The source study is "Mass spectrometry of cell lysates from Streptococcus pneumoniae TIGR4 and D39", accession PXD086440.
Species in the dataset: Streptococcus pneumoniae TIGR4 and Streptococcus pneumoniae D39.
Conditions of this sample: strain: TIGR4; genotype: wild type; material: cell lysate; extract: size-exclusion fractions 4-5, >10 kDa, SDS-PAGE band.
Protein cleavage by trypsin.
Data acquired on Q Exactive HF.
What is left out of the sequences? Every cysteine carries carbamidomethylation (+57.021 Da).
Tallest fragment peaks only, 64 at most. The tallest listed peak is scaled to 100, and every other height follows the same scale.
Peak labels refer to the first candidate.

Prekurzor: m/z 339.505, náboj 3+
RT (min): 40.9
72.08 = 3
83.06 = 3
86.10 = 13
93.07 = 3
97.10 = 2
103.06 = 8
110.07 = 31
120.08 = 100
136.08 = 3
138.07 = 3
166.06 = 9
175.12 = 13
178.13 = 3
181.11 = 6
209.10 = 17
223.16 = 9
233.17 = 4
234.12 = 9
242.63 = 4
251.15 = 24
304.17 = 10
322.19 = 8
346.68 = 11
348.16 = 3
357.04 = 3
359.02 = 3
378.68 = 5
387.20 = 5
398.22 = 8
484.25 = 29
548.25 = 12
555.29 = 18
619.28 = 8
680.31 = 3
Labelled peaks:
86.10,Imm-L/I
110.07,Imm-H
120.08,Imm-F
175.12,y1
181.11,HA-CO internal
209.10,HA internal
223.16,LH-CO internal
233.17,a2
251.15,LH internal
304.17,y2
322.19,LHA internal
346.68,y6-CH4SO++
378.68,y6++
387.20,y3-CH4SO
398.22,b3
484.25,y4-CH4SO
548.25,y4
555.29,y5-CH4SO
619.28,y5
Candidate: FLHAPM[Oxidation]ER, 99%
PTMs: oxidation on M6
Formula: C45H69N13O12S
Theoretical neutral mass: 1015.4909 Da
Intensity explained: 84%
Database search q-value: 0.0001
Taxon: Streptococcus pneumoniae
Order not fixed by the main ion series: F1-L2, P5-M6